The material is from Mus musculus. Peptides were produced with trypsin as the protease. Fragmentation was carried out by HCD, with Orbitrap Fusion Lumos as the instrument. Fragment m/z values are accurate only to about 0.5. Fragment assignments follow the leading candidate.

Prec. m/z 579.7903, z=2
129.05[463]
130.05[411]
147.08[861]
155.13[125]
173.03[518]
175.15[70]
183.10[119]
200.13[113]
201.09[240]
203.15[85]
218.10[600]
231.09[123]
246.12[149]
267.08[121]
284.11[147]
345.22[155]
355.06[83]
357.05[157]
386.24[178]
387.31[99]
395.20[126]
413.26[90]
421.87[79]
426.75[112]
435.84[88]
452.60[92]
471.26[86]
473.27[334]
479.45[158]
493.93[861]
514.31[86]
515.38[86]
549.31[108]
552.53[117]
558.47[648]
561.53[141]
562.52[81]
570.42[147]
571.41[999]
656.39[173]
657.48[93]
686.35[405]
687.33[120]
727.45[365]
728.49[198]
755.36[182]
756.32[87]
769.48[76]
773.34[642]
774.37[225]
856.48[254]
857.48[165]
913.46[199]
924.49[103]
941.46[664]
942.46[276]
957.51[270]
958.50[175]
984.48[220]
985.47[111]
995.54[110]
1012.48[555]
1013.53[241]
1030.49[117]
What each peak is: 129.05 y1-H2O; 147.08 y1; 173.03 b1; 200.13 y2-H2O; 201.09 y2-NH3; 218.10 y2; 386.24 y4; 473.27 y5; 493.93 y9^2+; 686.35 b5; 687.33 b5 iso1; 755.36 b6-H2O; 773.34 b6; 774.37 b6 iso1; 913.46 a8; 924.49 b8-NH3; 941.46 b8; 942.46 b8 iso1; 984.48 a9; 995.54 b9-NH3; 1012.48 b9; 1013.53 b9 iso1
Top hit: [Carbamyl]-ELREDSPAAK - 90%
Modifications: carbamylation on the N-terminus
Molecular formula: C47H79N15O19
Precursor mass error: -1.4 ppm
Explained intensity: 53%
Cleavages seen: 5 of 9
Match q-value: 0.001
Measured neutral mass: 1157.566 Da
Order not shown by the fragments: L2-D5, P7-A8